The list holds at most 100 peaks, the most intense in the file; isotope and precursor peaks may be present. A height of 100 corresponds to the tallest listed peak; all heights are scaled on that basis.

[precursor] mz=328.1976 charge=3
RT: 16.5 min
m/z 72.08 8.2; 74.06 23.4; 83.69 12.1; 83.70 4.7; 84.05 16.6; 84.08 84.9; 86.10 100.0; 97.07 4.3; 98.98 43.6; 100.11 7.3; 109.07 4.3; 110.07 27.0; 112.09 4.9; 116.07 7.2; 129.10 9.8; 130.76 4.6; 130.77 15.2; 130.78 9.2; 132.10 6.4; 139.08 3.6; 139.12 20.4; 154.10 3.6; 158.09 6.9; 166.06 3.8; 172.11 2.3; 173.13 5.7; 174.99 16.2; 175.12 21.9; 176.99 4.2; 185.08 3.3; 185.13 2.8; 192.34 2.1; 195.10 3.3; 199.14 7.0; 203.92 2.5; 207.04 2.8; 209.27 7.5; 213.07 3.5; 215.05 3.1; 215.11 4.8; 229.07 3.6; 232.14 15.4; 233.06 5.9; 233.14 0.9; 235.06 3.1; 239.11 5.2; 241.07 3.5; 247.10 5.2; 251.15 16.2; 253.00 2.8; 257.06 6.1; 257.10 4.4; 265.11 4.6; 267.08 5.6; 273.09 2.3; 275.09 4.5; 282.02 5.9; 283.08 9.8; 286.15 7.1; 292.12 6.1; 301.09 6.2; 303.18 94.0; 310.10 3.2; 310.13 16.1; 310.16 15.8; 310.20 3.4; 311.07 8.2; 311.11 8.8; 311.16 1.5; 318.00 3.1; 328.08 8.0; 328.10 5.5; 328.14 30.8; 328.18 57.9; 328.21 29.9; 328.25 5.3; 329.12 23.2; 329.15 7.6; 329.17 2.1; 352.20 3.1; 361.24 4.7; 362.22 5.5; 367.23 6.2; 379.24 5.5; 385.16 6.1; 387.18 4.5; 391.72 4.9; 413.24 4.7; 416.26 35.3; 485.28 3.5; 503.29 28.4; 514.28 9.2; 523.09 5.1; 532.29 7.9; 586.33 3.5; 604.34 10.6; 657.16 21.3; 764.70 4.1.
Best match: KLHTSIAGR
Estimated probability: 0.99
PTMs: none
Monoisotopic mass: 981.5720 Da
Mass error: -1.0 ppm
Cleavages seen: 6 of 8
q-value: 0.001
From protein: 3-hydroxy-3-methylglutaryl-coenzyme A reductase (HMGCR, P04035)
Organism: Homo sapiens
Precursor neutral mass: 981.571 Da
Order taken from the database: K1-H3
Ion assignments: immonium L/I = 86.10, y3 = 303.18, immonium K-17 = 84.08, y4 = 416.26, y5 = 503.29, immonium H = 110.07, immonium T = 74.06, y1 = 175.12, y2 = 232.14, y6 = 604.34, y3-17 = 286.15, y1-17 = 158.09, b3-17 = 362.22, b3 = 379.24, immonium R-17 = 112.09, y2-17 = 215.11, b3-18 = 361.24, y5-18 = 485.28, y6-18 = 586.33, LHT internal = 352.20, y2 13C = 233.14

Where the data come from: Material from Homo sapiens was analysed. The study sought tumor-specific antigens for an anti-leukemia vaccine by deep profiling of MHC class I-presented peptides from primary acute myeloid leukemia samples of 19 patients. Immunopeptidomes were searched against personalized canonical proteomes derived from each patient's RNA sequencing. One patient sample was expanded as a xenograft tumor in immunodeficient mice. Experimental condition: material: leukemic blasts; clinical group: acute myeloid leukemia; extract: MHC class I peptides. Peptides analyzed as is, no protease digest. Instrument | Q Exactive HF.